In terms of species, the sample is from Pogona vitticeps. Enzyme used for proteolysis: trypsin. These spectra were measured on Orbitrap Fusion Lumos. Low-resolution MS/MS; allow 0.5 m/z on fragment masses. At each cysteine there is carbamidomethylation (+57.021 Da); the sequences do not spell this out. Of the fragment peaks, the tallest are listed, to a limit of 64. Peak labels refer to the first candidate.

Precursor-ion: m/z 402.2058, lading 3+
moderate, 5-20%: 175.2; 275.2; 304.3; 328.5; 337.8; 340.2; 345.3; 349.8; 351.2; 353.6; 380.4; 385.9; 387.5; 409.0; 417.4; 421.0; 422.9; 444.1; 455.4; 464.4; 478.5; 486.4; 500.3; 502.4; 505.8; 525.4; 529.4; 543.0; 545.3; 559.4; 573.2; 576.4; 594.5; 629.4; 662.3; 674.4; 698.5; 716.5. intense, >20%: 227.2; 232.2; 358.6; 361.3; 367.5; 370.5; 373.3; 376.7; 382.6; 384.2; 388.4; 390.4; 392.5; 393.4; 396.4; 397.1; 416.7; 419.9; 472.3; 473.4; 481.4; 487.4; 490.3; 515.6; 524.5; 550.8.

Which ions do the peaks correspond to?
175.2 is y(1) +R, 232.2 is y(2) +G, 361.3 is y(3) +E, 490.3 is y(4) +E, 367.5 is y(6) 2+ +SR, 416.7 is y(7) 2+ +V, 481.4 is y(8) 2+ +E, 373.3 is b(3) +SRE, 472.3 is b(4) +V, 422.9 is b(7) 2+ +SRE, 487.4 is b(8) 2+ +E, 227.2 is b(2)-NH3, 559.4 is b(5) or y(9) 2+, 396.4 is precursor-H2O 3+

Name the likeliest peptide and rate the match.
SREVSREEGR (confidence 99%)

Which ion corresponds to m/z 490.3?
The signal at m/z 490.3 is annotated y(4): the last 4 residues (EEGR), charge 1+.

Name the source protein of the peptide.
GTP-binding protein REM 2 (REM2, A0A6J0V1D5), residues 179 to 188.